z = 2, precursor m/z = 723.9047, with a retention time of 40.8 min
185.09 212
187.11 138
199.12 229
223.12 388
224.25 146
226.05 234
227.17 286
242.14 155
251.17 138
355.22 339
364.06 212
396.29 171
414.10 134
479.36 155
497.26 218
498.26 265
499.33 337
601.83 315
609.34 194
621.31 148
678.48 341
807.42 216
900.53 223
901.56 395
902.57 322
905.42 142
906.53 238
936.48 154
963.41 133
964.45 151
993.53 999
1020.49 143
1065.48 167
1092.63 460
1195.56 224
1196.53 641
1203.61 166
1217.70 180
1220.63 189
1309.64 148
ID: LLQVGEEGPQAVAK(+8) (confidence 99%)
Mods: a heavy SILAC label on K14
Molecular formula: C57[13C]6H107N15[15N]2O21
Theoretical neutral mass: 1445.7969 Da
Precursor mass error: -1.4 ppm
Bond coverage: 9 of 13
Taxon: Homo sapiens
Observed mass: 1445.795 Da
Residues whose order the peaks leave open: P9-Q10, A11-V12, A13-K14
Peak labels:
ion	m/z
y2	226.05
y4	396.29
y6	621.31
y7	678.48
y8	807.42
y9	936.48
y10	993.53
y10++	497.26
y11	1092.63
y12	1220.63
b2	227.17
b3	355.22
y12-H2O++	601.83
b9-H2O	905.42
b9-NH3	906.53
a2	199.12
b12-H2O or y12-NH3	1203.61

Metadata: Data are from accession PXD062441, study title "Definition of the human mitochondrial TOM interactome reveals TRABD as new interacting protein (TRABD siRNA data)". The specimen is from Homo sapiens. Sample details: strain: HEK293 Flp-In T-REx; material: whole cell lysate; medium: SILAC DMEM high glucose with 10% dialyzed FBS; time: 72 h after siRNA transfection; silac mix: TRABD siRNA versus non-targeting siRNA. The proteins had been digested by trypsin. Acquisition details: instrument Orbitrap Ascend, fragmentation HCD. MS2 resolution: low (0.5 m/z tolerance).